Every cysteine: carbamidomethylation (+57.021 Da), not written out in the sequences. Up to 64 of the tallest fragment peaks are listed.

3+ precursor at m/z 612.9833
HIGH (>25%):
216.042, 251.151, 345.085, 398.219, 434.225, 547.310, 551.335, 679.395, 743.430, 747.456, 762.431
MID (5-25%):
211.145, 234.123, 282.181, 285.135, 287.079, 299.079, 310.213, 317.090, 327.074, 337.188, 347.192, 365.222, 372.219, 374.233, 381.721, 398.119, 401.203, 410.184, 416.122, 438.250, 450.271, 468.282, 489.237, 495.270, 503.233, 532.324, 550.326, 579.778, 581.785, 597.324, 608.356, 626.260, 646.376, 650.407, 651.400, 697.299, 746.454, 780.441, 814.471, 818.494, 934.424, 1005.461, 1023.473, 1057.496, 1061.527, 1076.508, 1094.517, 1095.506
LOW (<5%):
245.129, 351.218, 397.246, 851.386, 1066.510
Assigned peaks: 211.145 int. PL; 216.042 immonium Y(ph); 245.129 int. FP; 251.151 b2+; 282.181 int. PLA; 285.135 int. HF; 310.213 int. PVI; 317.090 int. TY[+79.9663]-CO; 327.074 int. TY[+79.9663]-H2O; 345.085 int. TY[+79.9663]; 347.192 y3+; 372.219 y7++; 381.721 b7-H2O++; 397.246 int. PVIS; 398.219 b3+; 401.203 int. ISAE; 416.122 int. ATY[+79.9663]; 434.225 y4+; 468.282 int. PVISA; 495.270 b4+; 503.233 b8-H2O++; 547.310 y5+; 579.778 y10++; 597.324 int. PVISAE; 608.356 b5+; 626.260 int. PLATY[+79.9663]; 646.376 y6+; 651.400 a6+; 679.395 b6+; 697.299 int. PLATY[+79.9663]A; 743.430 y7+; 762.431 b7-H2O+; 780.441 b7+; 814.471 y8+; 1005.461 b8-H2O+; 1023.473 b8+; 1057.496 y9+; 1066.510 a9+; 1076.508 b9-H2O+; 1094.517 b9+
First choice: IHFPLATY[+79.9663]APVISAEK, confident, 99%
PTMs: phosphorylation on Y8
Formula: C84H130N19O25P
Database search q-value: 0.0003
Observed mass: 1835.928 Da

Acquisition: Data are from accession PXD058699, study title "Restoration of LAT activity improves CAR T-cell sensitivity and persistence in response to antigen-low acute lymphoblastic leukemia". Sample species: Homo sapiens. Sample conditions: strain: Jurkat (CD22BBz CAR clone) co-incubated with NALM6; material: cells; time: 15 min co-incubation; extract: phosphopeptides (TiO2 and Fe-NTA enrichment); fraction: high pH fraction 6. Protease: trypsin. Note that the data were acquired on Q Exactive HF-X with HCD fragmentation.